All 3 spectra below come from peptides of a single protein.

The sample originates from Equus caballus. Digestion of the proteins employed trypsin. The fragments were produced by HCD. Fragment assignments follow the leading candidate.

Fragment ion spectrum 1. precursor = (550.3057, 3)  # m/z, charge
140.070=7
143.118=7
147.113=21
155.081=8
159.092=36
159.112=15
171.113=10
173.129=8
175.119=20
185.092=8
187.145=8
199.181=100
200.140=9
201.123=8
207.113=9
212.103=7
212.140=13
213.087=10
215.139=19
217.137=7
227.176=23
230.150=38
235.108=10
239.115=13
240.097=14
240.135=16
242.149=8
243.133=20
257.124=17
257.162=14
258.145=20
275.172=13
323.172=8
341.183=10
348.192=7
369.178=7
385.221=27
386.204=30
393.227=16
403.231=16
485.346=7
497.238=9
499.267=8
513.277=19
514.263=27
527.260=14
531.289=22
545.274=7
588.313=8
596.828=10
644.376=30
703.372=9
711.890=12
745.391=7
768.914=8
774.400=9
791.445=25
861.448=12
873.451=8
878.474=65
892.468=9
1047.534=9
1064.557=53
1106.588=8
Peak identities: 147.113 y1, 275.172 y2, 403.231 y3, 531.289 y4, 644.376 y5, 791.445 y6, 878.474 y7, 1064.557 y8, 596.828 y9 2+, 227.176 b2, 257.162 y2-H2O, 258.145 y2-NH3, 385.221 y3-H2O, 386.204 y3-NH3, 513.277 y4-H2O, 514.263 y4-NH3, 861.448 y7-NH3, 1047.534 y8-NH3, 588.313 y9-NH3 2+, 199.181 a2, 207.113 int SF-CO, 212.140 int TK-H2O, 215.139 int LE-CO, 230.150 int TK, 235.108 int SF, 242.149 int LQ, 243.133 int LE, 257.124 int QQ, 348.192 int SFL, 545.274 int ETKW, 159.092 immonium W
Putative peptide: ILETKWSFLQQQK, probability 99%

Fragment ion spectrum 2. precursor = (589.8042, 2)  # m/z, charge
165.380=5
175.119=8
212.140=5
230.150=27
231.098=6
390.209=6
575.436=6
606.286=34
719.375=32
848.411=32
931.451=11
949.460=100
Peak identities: 175.119 y1, 390.209 y3, 606.286 y5, 719.375 y6, 848.411 y7, 949.460 y8, 230.150 b2, 931.451 y8-H2O, 212.140 b2-H2O, 231.098 int TE
Putative peptide: TKTEISETNR, probability 99%

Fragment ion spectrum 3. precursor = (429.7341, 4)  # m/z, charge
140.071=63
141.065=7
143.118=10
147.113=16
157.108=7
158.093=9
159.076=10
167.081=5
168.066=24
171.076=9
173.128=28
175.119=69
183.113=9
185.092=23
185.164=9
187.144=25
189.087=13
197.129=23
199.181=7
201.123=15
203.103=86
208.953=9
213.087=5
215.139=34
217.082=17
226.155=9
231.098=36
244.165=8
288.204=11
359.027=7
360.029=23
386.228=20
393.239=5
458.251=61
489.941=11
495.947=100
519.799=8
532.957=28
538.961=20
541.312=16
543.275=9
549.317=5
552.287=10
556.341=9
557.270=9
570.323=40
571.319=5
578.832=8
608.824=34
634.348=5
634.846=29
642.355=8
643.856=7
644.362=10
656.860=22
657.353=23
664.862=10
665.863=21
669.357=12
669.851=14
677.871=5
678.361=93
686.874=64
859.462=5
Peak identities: 175.119 y1, 288.204 y2, 393.239 y6 2+, 578.832 y9 2+, 386.228 y9 3+, 686.874 y11 2+, 458.251 y11 3+, 495.947 y12 3+, 538.961 y13 3+, 231.098 b2, 157.108 y1-H2O, 158.093 y1-NH3, 519.799 y8-NH3 2+, 570.323 y9-NH3 2+, 634.348 y10-H2O 2+, 634.846 y10-NH3 2+, 677.871 y11-H2O 2+, 678.361 y11-NH3 2+, 213.087 b2-H2O, 203.103 a2, 173.128 int IS-CO, 183.113 int IS-H2O, 189.087 int SE-CO, 201.123 int IS, 217.082 int SE
Putative peptide: TEISETNRNINRLR, probability 99%

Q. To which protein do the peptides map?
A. Keratin, type II cytoskeletal 8 (KRT8, A0A5F5PVN6).

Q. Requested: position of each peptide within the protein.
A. ILETKWSFLQQQK (124-136), TKTEISETNR (309-318), TEISETNRNINRLR (311-324).

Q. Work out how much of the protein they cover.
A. 6% coverage, from 29 of 513 residues.